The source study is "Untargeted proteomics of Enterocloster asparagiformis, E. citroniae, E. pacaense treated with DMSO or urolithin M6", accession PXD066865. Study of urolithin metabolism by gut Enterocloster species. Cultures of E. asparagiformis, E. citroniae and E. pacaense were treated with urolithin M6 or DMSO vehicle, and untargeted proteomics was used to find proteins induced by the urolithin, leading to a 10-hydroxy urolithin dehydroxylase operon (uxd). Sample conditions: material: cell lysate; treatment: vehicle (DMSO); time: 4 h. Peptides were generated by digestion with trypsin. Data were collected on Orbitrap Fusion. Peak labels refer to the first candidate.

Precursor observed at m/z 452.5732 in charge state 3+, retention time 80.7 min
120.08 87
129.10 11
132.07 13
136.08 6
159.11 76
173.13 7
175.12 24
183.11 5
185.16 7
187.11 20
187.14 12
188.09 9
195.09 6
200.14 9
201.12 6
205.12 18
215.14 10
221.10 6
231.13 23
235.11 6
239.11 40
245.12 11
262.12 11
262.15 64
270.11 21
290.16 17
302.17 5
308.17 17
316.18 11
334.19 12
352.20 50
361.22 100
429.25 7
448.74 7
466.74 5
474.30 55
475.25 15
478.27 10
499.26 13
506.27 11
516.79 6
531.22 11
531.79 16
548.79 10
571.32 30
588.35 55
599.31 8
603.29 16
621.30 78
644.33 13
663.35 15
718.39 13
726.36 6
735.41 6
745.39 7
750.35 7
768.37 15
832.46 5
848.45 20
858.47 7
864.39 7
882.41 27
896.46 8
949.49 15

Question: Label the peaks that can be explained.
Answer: y_3 = 361.22, Imm-F = 120.08, b_6 = 621.30, int(VS-CO) = 159.11, y_2 = 262.15, y_4 = 474.30, y_5 = 588.35, b_3 = 352.20, b_2 = 239.11, y_5-NH3 = 571.32, b_8 = 882.41, y_1 = 175.12, int(PGD) = 270.11, int(VS) = 187.11, b_6-H2O = 603.29, b_7 = 768.37, y_6-NH3 = 718.39, b_3-H2O = 334.19, int(TI-CO) = 187.14, y_2-NH3 = 245.12, b_5 = 506.27, int(PGDFN) = 531.22, int(FN) = 262.12, int(TI) = 215.14, b_8-H2O = 864.39, b_7-H2O = 750.35, b_2-H2O = 221.10, y_6 = 735.41

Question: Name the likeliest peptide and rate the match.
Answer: {"HTIPGDFNLVSR": "99%"}

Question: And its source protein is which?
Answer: 2-dehydro-3-deoxygluconokinase (ABID13_001087, A0A3E2VLF0, Enterocloster citroniae), residues 315 to 326.

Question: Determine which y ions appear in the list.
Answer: y1, y2, y3, y4, y5 and y6.

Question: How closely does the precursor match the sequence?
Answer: Theoretical m/z = 452.5737, thus error = -1.2 ppm.

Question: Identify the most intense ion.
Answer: m/z 361.22 represents y_3, namely the last 3 residues (VSR), charge 1+.